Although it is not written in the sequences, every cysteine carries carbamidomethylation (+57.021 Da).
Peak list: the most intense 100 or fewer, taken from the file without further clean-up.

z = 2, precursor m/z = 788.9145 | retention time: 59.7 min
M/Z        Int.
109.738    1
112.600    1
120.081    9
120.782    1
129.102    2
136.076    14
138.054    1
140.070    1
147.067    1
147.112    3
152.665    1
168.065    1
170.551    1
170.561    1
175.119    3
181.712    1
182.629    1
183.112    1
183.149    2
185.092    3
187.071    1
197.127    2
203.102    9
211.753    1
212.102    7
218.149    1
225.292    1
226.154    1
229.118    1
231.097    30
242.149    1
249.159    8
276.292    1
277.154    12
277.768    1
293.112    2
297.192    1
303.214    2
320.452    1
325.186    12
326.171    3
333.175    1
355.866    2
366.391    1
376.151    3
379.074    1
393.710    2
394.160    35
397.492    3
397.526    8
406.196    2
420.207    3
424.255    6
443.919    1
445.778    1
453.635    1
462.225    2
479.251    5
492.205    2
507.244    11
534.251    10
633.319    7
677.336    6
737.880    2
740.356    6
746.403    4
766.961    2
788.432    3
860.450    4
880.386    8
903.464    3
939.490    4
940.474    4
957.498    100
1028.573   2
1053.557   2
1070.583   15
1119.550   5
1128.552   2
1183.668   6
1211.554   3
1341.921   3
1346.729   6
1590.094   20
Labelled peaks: y1 +K 147.112, y2 +A 218.149, y3 +D 333.175, y4 +S 420.207, y5 +N 534.251, y6 +V 633.319, y7 +I 746.403, y8 +N 860.450, y9 +P 957.498, y9++ 479.251, y10 +L 1070.583, y11 +L 1183.668, y12 +Y 1346.729, b2 +TE 231.097, b3 +Y 394.160, b4 +L 507.244, y1-H2O 129.102, y9-H2O 939.490, y9-NH3 940.474, y10-NH3 1053.557, b3-H2O 376.151, a2 203.102, internal-DA 187.071, internal-PN 212.102, internal-YL-CO 249.159, internal-YL 277.154, internal-EY 293.112, internal-LPN 325.186, internal-EYL 406.196, internal-PNIV 424.255, immonium Y 136.076
Proposed peptides: {"TEYLLPNIVNSDAK": "very high, 99%"}
Elemental formula: C70H113N17O24 | Calculated monoisotopic mass: 1575.8144 Da | Precursor error: +0.0 ppm | Share of listed intensity explained: 71% | Cleavages seen: 12 of 13 | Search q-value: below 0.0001 | From protein: Uncharacterized protein (A0A5K4FAK2) | Location: 86-99 | Organism: Schistosoma mansoni | Order taken from the database: T1-E2

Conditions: The sample is from Schistosoma mansoni. Conditions of this sample: material: esophageal fragment of adult worm; time: adult, 45 days after mouse infection. enzyme=trypsin. Acquisition instrument: Q Exactive HF.